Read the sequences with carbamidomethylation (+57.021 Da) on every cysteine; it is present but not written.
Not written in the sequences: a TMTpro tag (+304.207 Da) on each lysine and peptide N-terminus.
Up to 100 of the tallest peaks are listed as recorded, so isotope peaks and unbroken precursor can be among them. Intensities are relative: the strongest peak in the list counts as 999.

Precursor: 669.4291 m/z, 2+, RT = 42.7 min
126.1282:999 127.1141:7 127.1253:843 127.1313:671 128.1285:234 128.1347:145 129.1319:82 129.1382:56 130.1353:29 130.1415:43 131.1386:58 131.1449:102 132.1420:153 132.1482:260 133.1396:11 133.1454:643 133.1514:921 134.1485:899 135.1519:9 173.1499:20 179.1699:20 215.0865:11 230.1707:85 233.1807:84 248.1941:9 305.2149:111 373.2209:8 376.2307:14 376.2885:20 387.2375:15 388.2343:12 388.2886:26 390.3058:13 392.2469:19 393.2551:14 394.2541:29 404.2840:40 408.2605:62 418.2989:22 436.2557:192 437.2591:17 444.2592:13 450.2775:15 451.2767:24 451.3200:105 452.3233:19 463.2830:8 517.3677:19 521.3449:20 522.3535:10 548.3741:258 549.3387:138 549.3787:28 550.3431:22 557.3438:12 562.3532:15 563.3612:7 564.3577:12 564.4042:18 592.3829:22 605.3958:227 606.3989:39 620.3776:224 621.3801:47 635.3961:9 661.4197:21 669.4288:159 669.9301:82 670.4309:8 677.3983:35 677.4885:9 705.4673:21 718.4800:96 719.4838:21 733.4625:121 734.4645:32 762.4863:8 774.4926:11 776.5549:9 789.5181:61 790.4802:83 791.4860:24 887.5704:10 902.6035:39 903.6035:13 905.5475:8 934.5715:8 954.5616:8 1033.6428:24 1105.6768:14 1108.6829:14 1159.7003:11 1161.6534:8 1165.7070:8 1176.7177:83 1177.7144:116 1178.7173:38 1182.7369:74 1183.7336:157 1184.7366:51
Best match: MLALGPK [99%]
Monoisotopic mass: 1336.8398 Da
Share of listed intensity explained: 86%
Bonds covered: 6 of 6
Organism: Homo sapiens
Cleavage: one end was not made by the enzyme
Stretches of unproven order: none
What each peak is:
reporter: 126.1282
reporter: 133.1514
reporter: 134.1485
reporter: 127.1253
reporter: 127.1313
reporter: 133.1454
reporter: 132.1482
y2: 548.3741
reporter: 128.1285
y3: 605.3958
b3: 620.3776
b1: 436.2557
precursor^2: 669.4288
reporter: 132.1420
reporter: 128.1347
b2: 549.3387
b4: 733.4625
tag ion: 305.2149
y1: 451.3200
reporter: 131.1449
y4: 718.4800
b5: 790.4802
reporter: 129.1319
precursor^2 13C: 669.9301
a1: 408.2605
y5: 789.5181
reporter: 131.1386
reporter: 129.1382
b3 13C: 621.3801
reporter: 130.1415
y6: 902.6035
y3 13C: 606.3989
b4 13C: 734.4645
reporter: 130.1353
y2 13C: 549.3787
b5 13C: 791.4860
a3: 592.3829
b2 13C: 550.3431
y4 13C: 719.4838
a4: 705.4673
a2: 521.3449
y1 13C: 452.3233
b1 13C: 437.2591
y6 13C: 903.6035
reporter: 133.1396
reporter: 135.1519
precursor^2 13C2: 670.4309
a5: 762.4863

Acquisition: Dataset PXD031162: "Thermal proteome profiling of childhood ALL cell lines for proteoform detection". Material from Homo sapiens was analysed. Cells heated 3 min at 8 temperatures (41–63 °C), freeze-thaw lysis, soluble fraction digested with Lys-C/trypsin, TMTpro 16-plex labeled (two cell lines per set), HiRIEF fractionation (pI 3-10), nanoLC C18 on Q Exactive HF, DDA top5 HCD. Sample details: material: cells; health: childhood B cell precursor acute lymphoblastic leukemia; extract: soluble protein after heat treatment; fraction: 56. Cleavage enzyme: trypsin. Data were collected with HCD fragmentation on Q Exactive HF.